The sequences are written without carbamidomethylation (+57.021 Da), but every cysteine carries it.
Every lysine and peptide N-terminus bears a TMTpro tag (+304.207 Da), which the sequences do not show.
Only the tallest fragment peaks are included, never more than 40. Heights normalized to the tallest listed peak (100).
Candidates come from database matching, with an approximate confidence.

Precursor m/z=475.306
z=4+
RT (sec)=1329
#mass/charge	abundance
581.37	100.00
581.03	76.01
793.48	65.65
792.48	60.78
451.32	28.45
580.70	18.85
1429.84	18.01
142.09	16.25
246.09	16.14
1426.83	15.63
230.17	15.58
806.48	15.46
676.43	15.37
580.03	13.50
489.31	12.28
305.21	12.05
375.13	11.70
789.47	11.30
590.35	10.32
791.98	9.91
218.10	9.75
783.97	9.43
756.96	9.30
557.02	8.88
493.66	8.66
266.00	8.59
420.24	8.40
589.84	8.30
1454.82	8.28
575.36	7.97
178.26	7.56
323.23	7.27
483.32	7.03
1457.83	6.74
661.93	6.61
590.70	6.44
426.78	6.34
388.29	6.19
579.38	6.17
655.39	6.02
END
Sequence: DKITRPGAK, highly likely, 90%
Modified residues: only the fixed ones | Elemental formula: C66[13C]21H151N17[15N]6O22 | Calculated monoisotopic mass: 1897.1931 Da | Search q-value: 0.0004 | Neutral mass: 1897.195 Da | Stretches of unproven order: T4-R5, G7-A8
Assignments:
305.21  cleaved tag
420.24  b1
426.78  b2 2+
451.32  y1
483.32  b3 2+
493.66  y8 3+
579.38  y3
676.43  y4

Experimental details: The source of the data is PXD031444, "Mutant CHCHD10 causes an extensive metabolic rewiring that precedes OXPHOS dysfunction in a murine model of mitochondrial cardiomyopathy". Source organism: Mus musculus. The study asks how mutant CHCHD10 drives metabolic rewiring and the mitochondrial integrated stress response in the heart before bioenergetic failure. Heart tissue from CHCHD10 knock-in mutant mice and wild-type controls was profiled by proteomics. Conditions of this sample: material: heart. The digest was prepared with trypsin. MS/MS on Orbitrap Fusion Lumos, fragmentation by HCD.